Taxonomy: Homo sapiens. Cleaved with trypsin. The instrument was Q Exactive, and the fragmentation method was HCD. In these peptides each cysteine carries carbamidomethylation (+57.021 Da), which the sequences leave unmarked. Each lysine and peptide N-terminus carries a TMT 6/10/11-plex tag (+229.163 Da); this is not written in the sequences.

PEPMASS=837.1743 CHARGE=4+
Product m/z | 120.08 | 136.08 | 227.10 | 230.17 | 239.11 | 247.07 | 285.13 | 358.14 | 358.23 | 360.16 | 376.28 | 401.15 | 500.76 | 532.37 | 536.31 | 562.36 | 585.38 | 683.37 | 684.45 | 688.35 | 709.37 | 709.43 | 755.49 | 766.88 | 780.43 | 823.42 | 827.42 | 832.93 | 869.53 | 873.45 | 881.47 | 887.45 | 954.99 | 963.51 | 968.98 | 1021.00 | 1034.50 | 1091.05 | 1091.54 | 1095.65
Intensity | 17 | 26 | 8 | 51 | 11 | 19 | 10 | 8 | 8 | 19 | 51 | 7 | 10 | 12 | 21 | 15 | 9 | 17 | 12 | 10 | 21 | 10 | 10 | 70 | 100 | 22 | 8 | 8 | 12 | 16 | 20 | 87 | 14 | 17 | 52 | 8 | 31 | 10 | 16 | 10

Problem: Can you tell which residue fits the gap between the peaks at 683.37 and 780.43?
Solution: For a gap of 97.06, the match is proline (P), with residue mass 97.05.

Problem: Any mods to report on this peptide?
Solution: The answer is no.

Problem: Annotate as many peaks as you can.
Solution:
| m/z | ion |
|---|---|
| 780.43 | y4 |
| 887.45 | b14^2+ |
| 766.88 | b12^2+ |
| 968.98 | b15^2+ |
| 230.17 | tag ion |
| 376.28 | y1 |
| 1034.50 | b16^2+ |
| 136.08 | imm. Y |
| 823.42 | b13^2+ |
| 536.31 | y2 |
| 709.37 | b11^2+ |
| 881.47 | y5 |
| 120.08 | imm. F |
| 683.37 | y3 |
| 1091.54 | b17^2+ iso1 |
| 239.11 | HT internal |
| 688.35 | b5 |
| 285.13 | FH internal |
| 500.76 | y6-H2O^2+ |
| 1091.05 | b17^2+ |
| 832.93 | precursor-NH3^4+ |
| 827.42 | b6-NH3 |
| 358.23 | b1 |

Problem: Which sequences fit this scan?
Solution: QAGSDRPFTLDDLQYMIFHTPFCK (prob. 0.99)

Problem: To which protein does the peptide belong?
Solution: Hydroxymethylglutaryl-CoA synthase, mitochondrial (HMGCS2, P54868), residues 283 to 306.

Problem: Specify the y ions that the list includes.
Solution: y1, y2, y3, y4 and y5.

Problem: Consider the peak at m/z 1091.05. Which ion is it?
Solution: m/z 1091.05 represents b17^2+, namely the first 17 residues (QAGSDRPFTLDDLQYMI), charge 2+.